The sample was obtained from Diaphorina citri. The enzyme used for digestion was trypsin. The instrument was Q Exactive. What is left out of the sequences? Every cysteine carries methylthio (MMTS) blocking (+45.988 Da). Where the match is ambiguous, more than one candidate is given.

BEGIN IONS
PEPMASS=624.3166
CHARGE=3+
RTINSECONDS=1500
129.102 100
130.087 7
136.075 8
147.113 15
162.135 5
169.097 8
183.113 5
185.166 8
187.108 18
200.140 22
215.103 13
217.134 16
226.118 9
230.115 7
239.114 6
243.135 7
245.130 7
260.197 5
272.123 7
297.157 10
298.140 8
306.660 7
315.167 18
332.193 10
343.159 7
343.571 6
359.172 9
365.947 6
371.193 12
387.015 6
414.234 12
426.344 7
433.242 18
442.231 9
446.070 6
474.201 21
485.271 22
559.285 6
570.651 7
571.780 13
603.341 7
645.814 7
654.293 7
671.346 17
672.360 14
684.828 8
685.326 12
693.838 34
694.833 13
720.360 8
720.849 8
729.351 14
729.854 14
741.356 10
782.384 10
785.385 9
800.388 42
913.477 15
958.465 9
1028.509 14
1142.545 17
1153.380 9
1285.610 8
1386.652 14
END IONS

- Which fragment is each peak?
  y1+ +K 147.113
y3+ +GQ 332.193
y4+ +T 433.242
y6+ +TH 671.346
y7+ +E 800.388
y8+ +I 913.477
y9+ +D 1028.509
y10+ +N 1142.545
y10++ 571.780
y12+ +PF 1386.652
y12++ 693.838
y13++ +A 729.351
b2+ +AK 200.140
b3+ +D 315.167
b4+ +V 414.234
b5+ +A 485.271
b5++ 243.135
b9+ 958.465
y1-H2O+ 129.102
y1-NH3+ 130.087
y7-H2O+ 782.384
y12-H2O++ 684.828
y12-NH3++ 685.326
y13-H2O++ 720.360
y13-NH3++ 720.849
b2-NH3+ 183.113
b3-H2O+ 297.157
b3-NH3+ 298.140
int. AP 169.097
int. DV-CO 187.108
int. DV 215.103
int. PF-CO 217.134
int. TH 239.114
int. PF 245.130
int. NDI 343.159
int. PFN 359.172
int. PFND 474.201
y13++ 13C 729.854

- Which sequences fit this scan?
  - AKDVAPFNDIETHTGQK [near certain]

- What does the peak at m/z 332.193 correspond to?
  The signal at m/z 332.193 is annotated y3+: the last 3 residues (GQK), charge 1+.

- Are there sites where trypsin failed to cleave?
  The chain stayed uncut after K2, which makes 1.

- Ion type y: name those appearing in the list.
  y1, y3, y4, y6, y7, y8, y9, y10, y12 and y13.